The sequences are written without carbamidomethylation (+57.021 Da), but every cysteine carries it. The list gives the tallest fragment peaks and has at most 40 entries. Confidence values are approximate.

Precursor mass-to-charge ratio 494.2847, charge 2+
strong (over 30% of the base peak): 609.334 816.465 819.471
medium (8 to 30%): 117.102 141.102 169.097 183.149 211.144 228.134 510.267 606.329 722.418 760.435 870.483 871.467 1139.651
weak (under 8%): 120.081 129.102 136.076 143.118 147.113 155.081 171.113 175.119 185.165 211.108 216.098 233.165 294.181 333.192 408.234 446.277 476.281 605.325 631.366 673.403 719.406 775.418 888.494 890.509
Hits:
1. VQSGGILWK, 99%
Modified residues: none | Formula: C46H74N12O12 | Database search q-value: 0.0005 | Observed mass: 986.555 Da | Residues the ladder does not order: G4-I6
Fragment annotation: 129.102 y1-H2O; 147.113 y1; 211.108 b2-NH3; 228.134 b2; 333.192 y2; 446.277 y3; 673.403 y6; 760.435 y7; 870.483 y8-H2O; 871.467 y8-NH3; 888.494 y8

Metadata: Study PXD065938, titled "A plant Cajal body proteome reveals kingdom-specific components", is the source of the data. Source species: Nicotiana benthamiana. Sample conditions: material: leaf nuclear fractions and isolated Cajal bodies; extract: fluorescence-activated sorted nuclei and particles, crosslink reversed; method: label-free, Orbitrap Exploris 480, top20 HCD; pooled peak list. Proteolysis was carried out with trypsin. Charge deconvolution was applied to those fragments whose charge was readable.